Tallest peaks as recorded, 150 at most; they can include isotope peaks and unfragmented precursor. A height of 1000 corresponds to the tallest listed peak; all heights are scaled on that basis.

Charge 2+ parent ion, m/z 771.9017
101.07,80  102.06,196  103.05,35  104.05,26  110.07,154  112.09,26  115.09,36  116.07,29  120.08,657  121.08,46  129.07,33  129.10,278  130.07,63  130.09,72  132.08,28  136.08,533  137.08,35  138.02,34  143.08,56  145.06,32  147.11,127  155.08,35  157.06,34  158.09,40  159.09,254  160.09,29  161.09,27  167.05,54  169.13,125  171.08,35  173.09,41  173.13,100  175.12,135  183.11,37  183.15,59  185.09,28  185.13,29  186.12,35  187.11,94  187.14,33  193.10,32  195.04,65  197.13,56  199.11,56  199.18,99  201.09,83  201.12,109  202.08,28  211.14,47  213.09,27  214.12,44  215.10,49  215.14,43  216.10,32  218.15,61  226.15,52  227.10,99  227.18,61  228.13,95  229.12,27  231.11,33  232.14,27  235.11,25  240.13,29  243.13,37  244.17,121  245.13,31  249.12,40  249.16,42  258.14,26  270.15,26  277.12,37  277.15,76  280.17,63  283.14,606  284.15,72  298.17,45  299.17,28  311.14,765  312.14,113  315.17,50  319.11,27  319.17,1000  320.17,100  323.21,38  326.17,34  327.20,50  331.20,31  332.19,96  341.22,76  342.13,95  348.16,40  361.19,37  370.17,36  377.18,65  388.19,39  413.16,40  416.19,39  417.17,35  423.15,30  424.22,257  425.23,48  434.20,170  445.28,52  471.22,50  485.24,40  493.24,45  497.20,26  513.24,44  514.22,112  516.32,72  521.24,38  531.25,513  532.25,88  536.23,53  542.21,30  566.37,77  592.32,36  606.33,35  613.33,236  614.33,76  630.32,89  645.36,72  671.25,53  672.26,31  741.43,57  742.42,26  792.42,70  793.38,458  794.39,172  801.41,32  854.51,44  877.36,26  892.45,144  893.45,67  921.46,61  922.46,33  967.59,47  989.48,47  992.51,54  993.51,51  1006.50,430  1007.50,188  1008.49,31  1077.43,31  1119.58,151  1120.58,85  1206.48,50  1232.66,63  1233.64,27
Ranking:
- FYLINVYVPN(deam)SGR: 0.99
PTMs: deamidation on N10
Monoisotopic mass: 1541.7878 Da
Cleavages seen: 11 of 12
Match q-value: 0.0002
Source protein: Recombination repair protein 1 (Rrp1, P27864)
Protein positions: 527-539
Observed mass: 1541.789 Da
Order not shown by the fragments: F1-Y2
Peaks accounted for:
* 112.09 = R-NH3 immonium
* 120.08 = F immonium
* 121.08 = F immonium iso1
* 136.08 = Y immonium
* 137.08 = Y immonium iso1
* 145.06 = SG internal
* 158.09 = y1-NH3
* 169.13 = VP-CO internal
* 175.12 = y1
* 185.09 = PN(deam)-CO internal
* 186.12 = NV-CO internal
* 197.13 = VP internal
* 199.18 = LI-CO internal
* 213.09 = PN(deam) internal
* 214.12 = NV internal
* 227.18 = LI internal
* 228.13 = IN internal
* 232.14 = y2
* 249.16 = YL-CO internal
* 277.15 = YL internal
* 283.14 = a2
* 284.15 = a2 iso1
* 311.14 = b2
* 312.14 = b2 iso1
* 319.17 = y3
* 320.17 = y3 iso1
* 327.20 = INV internal
* 341.22 = LIN internal
* 377.18 = NVY internal
* 388.19 = y7-H2O^2
* 416.19 = y4-H2O
* 417.17 = y4-NH3
* 424.22 = b3
* 425.23 = b3 iso1
* 434.20 = y4
* 513.24 = y5-H2O
* 514.22 = y5-NH3
* 531.25 = y5
* 532.25 = y5 iso1
* 630.32 = y6
* 793.38 = y7
* 794.39 = y7 iso1
* 892.45 = y8
* 893.45 = y8 iso1
* 989.48 = y9-NH3
* 1006.50 = y9
* 1007.50 = y9 iso1
* 1119.58 = y10
* 1120.58 = y10 iso1
* 1232.66 = y11

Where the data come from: The sample was obtained from Drosophila melanogaster. The enzyme used for digestion was trypsin. Spectra were recorded on Q Exactive using HCD fragmentation.